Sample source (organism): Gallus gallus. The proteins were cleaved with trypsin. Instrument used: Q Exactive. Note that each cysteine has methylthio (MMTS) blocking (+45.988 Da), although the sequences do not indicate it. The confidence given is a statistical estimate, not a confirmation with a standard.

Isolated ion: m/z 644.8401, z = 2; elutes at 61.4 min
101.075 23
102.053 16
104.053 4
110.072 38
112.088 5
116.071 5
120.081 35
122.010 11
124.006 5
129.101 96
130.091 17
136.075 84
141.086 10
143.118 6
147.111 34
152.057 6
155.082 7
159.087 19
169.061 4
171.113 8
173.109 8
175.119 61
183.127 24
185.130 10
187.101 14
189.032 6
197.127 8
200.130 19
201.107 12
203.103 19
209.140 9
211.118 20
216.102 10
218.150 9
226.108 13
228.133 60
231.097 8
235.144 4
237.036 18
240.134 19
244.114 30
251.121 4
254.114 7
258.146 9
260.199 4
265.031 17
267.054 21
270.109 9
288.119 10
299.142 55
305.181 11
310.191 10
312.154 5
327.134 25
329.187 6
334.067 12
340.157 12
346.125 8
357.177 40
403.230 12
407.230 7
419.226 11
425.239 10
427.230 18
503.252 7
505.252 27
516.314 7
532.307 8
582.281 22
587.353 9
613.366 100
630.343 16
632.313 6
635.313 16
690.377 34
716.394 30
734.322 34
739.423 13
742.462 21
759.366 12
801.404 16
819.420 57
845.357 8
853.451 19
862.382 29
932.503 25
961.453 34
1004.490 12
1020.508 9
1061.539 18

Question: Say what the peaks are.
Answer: Imm-E (102.053), y1-H2O (129.101), y1 (147.111), y2 (218.150), b2 (228.133), internal-EGT-H2O (270.109), internal-EGT (288.119), y3 (305.181), a3 (329.187), b3 (357.177), y4 (419.226), y5 (532.307), b5-NH3 (582.281), y7 (690.377), y8-H2O (801.404), y8 (819.420), y9 (932.503), y10 (1061.539)

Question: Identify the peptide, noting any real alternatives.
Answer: LNEIEGTLNSAK
ID confidence: secure

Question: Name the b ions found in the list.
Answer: b2 and b3.

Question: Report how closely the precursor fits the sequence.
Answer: The theoretical m/z is 644.8408, which gives an error of -1.1 ppm.